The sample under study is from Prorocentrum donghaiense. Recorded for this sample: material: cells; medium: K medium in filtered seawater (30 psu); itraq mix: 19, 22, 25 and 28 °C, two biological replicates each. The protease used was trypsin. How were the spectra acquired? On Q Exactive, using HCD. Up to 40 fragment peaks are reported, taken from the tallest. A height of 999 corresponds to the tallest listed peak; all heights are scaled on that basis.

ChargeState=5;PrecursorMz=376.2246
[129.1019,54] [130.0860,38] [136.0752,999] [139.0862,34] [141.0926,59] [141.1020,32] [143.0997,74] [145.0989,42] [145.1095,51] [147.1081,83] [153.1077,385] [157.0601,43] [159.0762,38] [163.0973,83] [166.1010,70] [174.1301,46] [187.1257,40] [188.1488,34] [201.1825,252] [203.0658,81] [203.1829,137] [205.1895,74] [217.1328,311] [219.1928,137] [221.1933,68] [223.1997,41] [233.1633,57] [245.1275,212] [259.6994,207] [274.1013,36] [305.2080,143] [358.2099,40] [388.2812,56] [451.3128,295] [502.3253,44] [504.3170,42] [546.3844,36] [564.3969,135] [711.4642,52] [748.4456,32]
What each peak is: immonium Y (136.0752); y1 (451.3128); cleaved tag (305.2080); y2 (564.3969); y3 (711.4642); internal-PFL (358.2099); b2 (546.3844); internal-SDA (274.1013); b4 (748.4456)
Assignment: K[iTRAQ8plex]LSDASYPFLK[iTRAQ8plex]
P(correct): 0.50
Other candidates: [iTRAQ8plex]-KLSDASYPFLK[iTRAQ8plex] [0.20]
Positional isomers that this scan does not fully resolve.
Precursor neutral mass: 1876.087 Da